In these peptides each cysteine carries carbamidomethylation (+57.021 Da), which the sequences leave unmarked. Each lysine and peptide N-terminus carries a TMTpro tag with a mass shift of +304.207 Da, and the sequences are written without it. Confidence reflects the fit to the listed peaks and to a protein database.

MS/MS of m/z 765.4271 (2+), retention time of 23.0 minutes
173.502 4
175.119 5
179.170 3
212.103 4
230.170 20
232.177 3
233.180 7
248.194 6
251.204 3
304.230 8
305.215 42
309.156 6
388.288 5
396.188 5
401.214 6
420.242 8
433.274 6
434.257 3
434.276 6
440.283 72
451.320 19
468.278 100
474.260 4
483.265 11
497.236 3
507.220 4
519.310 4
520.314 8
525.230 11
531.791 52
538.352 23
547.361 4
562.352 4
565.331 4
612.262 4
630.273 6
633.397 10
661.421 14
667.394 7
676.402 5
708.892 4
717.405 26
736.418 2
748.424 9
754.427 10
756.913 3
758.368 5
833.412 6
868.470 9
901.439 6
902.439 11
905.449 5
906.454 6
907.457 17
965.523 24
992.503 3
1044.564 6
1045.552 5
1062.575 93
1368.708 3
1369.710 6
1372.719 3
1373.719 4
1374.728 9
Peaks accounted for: y1 = 451.320, y2 = 538.352, y3 = 667.394, y4 = 754.427, y5 = 868.470, y6 = 965.523, y6^2 = 483.265, y7 = 1062.575, y7^2 = 531.791, b1 = 468.278, b2 = 565.331, b6 = 992.503, y4-18 = 736.418, y6-18^2 = 474.260, y7-18 = 1044.564, y7-17 = 1045.552, a1 = 440.283, parent-17^2 = 756.913, internal PN = 212.103, internal PPN = 309.156, internal PPNS = 396.188, internal PPNSE = 525.230, internal PPNSES = 612.262, tag ion = 305.215
Candidate peptides: {"YPPNSESK": "99%"}
Modifications: only the fixed ones
Explained intensity: 65%
Cleavages seen: 7 of 7
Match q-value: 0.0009
Order taken from the database: none

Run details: Organism(s): Rattus norvegicus. Sample conditions: material: whole brain. Proteolytic enzyme: trypsin. How were the spectra acquired? On Orbitrap Fusion, using HCD.